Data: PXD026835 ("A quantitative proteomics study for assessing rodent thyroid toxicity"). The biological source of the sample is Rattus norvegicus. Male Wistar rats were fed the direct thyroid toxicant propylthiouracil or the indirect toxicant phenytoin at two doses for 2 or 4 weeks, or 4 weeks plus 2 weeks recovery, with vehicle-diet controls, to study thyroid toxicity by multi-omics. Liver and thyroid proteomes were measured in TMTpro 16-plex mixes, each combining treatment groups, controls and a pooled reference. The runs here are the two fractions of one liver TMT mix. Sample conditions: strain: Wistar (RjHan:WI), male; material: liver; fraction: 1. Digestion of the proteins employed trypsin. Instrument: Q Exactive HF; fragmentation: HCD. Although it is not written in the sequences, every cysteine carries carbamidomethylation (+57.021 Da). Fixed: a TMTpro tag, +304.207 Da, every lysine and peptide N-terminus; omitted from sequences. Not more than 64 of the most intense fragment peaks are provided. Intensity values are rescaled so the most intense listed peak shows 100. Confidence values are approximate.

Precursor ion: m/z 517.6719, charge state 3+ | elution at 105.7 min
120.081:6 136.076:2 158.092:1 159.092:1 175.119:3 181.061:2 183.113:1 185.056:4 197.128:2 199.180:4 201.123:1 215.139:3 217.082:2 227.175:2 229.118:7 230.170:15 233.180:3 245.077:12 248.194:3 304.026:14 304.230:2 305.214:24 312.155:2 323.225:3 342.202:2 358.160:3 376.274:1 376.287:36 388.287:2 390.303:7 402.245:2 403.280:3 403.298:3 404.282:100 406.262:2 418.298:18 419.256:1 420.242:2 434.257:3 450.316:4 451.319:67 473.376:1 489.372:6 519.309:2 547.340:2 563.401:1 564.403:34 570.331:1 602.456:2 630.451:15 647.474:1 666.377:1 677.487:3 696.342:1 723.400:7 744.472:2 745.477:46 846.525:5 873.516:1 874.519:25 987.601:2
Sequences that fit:
1. VILDELLK - 0.95
Mods: only the fixed ones | Chemical formula: C60[13C]14H129N11[15N]4O19 | Share of listed intensity explained: 75% | Cleavages seen: 6 of 7 | Neutral mass: 1549.994 Da
Peak identities: 199.18 internal IL-CO, 201.12 internal LD-CO, 217.08 internal DE-CO, 227.18 internal IL, 229.12 internal LD, 245.08 internal DE, 305.21 tag ion, 342.20 internal ILD, 358.16 internal LDE, 376.29 a1, 404.28 b1, 451.32 y1, 489.37 a2, 564.40 y2, 602.46 a3, 630.45 b3, 677.49 y3, 745.48 b4, 846.53 a5, 874.52 b5, 987.60 b6